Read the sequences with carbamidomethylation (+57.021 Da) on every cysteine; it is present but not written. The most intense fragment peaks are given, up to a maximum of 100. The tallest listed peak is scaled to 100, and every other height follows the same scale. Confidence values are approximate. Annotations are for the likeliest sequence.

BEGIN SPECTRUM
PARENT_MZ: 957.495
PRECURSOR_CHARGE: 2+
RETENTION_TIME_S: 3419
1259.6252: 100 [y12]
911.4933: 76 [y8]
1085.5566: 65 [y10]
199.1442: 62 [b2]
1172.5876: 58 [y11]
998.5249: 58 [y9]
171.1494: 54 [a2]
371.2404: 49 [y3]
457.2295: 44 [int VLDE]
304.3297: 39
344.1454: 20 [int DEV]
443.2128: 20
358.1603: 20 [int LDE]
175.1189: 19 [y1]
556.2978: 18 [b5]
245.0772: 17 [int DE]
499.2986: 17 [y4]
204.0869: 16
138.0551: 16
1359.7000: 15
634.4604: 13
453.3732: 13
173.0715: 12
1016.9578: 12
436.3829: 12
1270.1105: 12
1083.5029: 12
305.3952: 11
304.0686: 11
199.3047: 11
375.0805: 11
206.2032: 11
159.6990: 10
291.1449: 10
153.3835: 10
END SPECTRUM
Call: VVLDEVSSSSPSEVQPVR (confident)
Mods: none
Molecular formula: C81H136N22O31
Theoretical neutral mass: 1912.9742 Da
Matched intensity: 71%

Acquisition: Peptides were produced with trypsin as the protease. Analysis was carried out on Q Exactive.